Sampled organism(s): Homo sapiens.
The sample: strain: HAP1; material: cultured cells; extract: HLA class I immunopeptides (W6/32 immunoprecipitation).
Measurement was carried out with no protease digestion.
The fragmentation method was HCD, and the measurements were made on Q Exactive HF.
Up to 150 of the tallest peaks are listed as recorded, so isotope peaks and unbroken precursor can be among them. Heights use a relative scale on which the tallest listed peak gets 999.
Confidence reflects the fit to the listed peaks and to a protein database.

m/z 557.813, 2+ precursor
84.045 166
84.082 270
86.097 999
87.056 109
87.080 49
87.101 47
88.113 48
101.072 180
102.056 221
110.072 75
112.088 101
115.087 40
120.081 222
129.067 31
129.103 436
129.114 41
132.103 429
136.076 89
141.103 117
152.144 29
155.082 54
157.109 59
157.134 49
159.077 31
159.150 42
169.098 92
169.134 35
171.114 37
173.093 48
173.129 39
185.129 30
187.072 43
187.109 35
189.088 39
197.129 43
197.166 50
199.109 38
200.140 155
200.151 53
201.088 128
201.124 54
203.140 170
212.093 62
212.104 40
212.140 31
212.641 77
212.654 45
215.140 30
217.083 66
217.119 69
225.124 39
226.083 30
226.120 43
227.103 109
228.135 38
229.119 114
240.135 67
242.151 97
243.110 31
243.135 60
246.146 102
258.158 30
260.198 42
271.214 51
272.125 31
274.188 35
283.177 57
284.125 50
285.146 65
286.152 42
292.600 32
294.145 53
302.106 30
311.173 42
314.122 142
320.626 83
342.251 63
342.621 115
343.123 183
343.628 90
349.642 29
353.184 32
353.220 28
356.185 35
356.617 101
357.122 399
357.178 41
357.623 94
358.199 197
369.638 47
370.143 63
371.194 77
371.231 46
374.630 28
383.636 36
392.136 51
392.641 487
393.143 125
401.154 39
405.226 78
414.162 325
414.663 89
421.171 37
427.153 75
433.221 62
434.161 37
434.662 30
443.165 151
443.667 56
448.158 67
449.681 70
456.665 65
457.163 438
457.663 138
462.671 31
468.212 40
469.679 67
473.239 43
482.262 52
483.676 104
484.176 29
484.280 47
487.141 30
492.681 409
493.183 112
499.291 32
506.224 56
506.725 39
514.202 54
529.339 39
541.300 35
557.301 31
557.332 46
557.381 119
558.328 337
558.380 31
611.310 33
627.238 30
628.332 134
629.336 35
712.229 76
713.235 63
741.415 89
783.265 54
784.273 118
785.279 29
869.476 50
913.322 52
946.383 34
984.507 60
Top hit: KELQELQNL (confidence 99%)
Matched intensity: 24%; Bonds covered: 6 of 8; Species: Homo sapiens; Measured neutral mass: 1113.611 Da; Stretches of unproven order: K1-L3
Assigned peaks:
* 84.045 = immonium E-H2O
* 84.082 = immonium K-NH3
* 86.097 = immonium L/I
* 87.056 = immonium N
* 87.101 = immonium L/I 13C
* 101.072 = immonium Q
* 102.056 = immonium E
* 132.103 = y1
* 228.135 = y2-H2O
* 229.119 = y2-NH3
* 240.135 = b2-H2O
* 246.146 = y2
* 353.220 = b3-H2O
* 357.178 = y3-NH3
* 371.231 = b3
* 482.262 = b4-NH3
* 499.291 = b4
* 611.310 = b5-NH3
* 628.332 = b5
* 629.336 = b5 13C
* 741.415 = b6
* 869.476 = b7